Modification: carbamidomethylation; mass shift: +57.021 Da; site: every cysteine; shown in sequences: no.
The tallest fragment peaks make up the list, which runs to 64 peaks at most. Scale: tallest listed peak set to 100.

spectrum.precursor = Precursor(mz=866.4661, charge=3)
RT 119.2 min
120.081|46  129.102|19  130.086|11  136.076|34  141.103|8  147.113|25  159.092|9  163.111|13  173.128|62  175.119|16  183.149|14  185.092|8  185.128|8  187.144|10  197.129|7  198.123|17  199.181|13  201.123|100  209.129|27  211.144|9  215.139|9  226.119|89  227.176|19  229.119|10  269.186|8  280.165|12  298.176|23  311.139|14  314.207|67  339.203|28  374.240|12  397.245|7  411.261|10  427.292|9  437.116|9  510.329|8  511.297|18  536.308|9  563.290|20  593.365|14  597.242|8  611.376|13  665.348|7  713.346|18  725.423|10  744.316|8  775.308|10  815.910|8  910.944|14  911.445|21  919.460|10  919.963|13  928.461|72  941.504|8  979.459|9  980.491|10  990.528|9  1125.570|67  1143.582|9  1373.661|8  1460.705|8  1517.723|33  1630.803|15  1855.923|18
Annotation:
ion	m/z
b(2)	201.12
internal-PQ	226.12
y(16)++	928.46
y(9)-H2O	1125.57
b(3)	314.21
a(2)	173.13
y(13)	1517.72
internal-IPQ	339.20
y(1)	147.11
y(9)-H2O++	563.29
y(1)-H2O	129.10
internal-LL	227.18
y(4)	511.30
y(16)	1855.92
internal-PQ-CO	198.12
y(14)	1630.80
internal-IP-CO	183.15
internal-LL-CO	199.18
y(16)-H2O++ isotope	919.96
b(6)-H2O	611.38
y(3)	374.24
y(1)-NH3	130.09
y(6)	725.42
internal-LT-CO	187.14
y(16)-H2O++	919.46
internal-IP	211.14
W immonium	159.09
internal-LT	215.14
y(9)	1143.58
b(4)	427.29
y(8)	941.50
y(11)	1373.66
y(14)++	815.91
b(5)-H2O	510.33
y(12)	1460.71
internal-LT-H2O	197.13
Putative peptide: SLLLTTIPQIGSTEW(+15.99)SETLHNLK
Probability correct: 90%
Other contenders: none found
Modifications: oxidation on W15 | Molecular formula: C116H189N29O38 | Precursor mass error: +0.6 ppm | Intensity explained: 69% | Protein's organism: Homo sapiens | Order not fixed by the main ion series: S1-L2, T5-I7, P8-Q9, T13-E14, S16-E17, T18-L19, N21-L22

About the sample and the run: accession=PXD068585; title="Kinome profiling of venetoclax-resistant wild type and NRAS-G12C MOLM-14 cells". Organism: Homo sapiens. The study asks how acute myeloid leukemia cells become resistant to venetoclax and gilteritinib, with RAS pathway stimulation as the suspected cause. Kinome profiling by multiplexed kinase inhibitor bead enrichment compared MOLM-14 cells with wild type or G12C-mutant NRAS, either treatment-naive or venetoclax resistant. Conditions of this sample: strain: MOLM-14; material: cells; genotype: NRAS G12C; extract: multiplexed kinase inhibitor bead enrichment. Peptides were generated by digestion with trypsin. Fragment spectra were generated by HCD and measured on Q Exactive HF.